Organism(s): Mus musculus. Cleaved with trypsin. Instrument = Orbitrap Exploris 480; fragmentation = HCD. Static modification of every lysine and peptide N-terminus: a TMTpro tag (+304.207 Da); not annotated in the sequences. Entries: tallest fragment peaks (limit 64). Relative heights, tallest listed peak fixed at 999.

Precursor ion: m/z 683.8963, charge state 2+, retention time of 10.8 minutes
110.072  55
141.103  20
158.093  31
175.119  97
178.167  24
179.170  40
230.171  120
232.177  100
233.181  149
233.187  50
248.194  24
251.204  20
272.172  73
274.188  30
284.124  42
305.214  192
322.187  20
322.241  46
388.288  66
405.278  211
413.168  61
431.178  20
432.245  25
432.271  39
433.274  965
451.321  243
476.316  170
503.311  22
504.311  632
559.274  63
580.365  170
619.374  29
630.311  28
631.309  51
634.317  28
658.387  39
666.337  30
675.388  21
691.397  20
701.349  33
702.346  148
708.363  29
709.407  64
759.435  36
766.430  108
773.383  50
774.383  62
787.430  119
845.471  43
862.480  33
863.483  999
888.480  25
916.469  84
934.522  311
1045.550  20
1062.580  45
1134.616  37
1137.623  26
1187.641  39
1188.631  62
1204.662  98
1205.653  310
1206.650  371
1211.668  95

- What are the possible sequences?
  {"QAPGEEK": 0.99}

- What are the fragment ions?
  284.124: internal PGE
305.214: tag ion
405.278: a1
413.168: internal PGEE
432.245: y5++
433.274: b1
451.321: y1
476.316: a2
504.311: b2
580.365: y2
658.387: b4
675.388: precursor-NH3++
691.397: y3-H2O
709.407: y3
759.435: a5
766.430: y4
787.430: b5
845.471: y5-H2O
863.483: y5
888.480: a6
916.469: b6
934.522: y6

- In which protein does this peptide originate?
  Bromodomain-containing protein 7 (Brd7, O88665), residues 72 to 78.